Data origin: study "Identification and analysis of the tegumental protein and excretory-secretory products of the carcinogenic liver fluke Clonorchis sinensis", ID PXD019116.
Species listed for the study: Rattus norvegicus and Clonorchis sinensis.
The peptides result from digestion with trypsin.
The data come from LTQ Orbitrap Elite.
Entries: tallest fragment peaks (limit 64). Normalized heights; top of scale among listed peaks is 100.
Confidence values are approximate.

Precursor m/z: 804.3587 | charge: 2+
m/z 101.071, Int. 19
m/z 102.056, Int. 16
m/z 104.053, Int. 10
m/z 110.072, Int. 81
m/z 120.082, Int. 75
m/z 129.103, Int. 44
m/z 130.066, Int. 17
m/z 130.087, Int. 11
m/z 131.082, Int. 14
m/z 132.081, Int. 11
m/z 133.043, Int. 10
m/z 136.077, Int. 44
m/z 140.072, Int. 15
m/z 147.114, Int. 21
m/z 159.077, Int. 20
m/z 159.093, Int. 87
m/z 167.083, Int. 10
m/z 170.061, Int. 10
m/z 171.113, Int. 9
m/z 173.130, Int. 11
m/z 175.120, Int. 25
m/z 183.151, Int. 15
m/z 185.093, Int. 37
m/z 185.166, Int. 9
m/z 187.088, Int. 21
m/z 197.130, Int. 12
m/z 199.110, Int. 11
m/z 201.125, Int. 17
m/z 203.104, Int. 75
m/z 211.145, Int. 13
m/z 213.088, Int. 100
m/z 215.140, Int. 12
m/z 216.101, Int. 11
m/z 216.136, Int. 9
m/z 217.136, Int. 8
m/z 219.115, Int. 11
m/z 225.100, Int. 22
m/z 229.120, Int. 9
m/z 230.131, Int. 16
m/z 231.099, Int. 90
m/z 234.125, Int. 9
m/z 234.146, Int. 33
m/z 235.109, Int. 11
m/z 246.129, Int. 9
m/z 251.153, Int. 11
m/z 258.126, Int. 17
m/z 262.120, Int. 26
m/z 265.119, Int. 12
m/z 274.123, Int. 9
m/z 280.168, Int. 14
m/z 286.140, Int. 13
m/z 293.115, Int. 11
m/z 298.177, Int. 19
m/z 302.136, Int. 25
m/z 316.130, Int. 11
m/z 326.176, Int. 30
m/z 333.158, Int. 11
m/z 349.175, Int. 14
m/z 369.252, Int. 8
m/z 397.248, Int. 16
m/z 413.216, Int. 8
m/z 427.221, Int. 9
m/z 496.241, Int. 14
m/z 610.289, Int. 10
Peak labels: 102.056 (immonium E) | 120.082 (immonium F) | 129.103 (y1-H2O) | 130.087 (y1-NH3) | 136.077 (immonium Y) | 147.114 (y1) | 159.093 (immonium W) | 203.104 (a2) | 213.088 (b2-H2O) | 216.136 (y2-H2O) | 219.115 (internal-AF) | 230.131 (internal-AW-CO) | 231.099 (b2) | 234.125 (internal-FN-CO) | 234.146 (y2) | 235.109 (internal-YA) | 258.126 (internal-AW) | 262.120 (internal-FN) | 265.119 (internal-EY-CO) | 293.115 (internal-EY) | 302.136 (b3) | 316.130 (internal-WE) | 333.158 (internal-AFN) | 349.175 (y3) | 496.241 (y4) | 610.289 (y5)
Best candidate: TEAWEYAFNFDSK [very strong]
Monoisotopic mass: 1606.6940 Da
Precursor mass error: +5.5 ppm
Bonds covered: 7 of 12
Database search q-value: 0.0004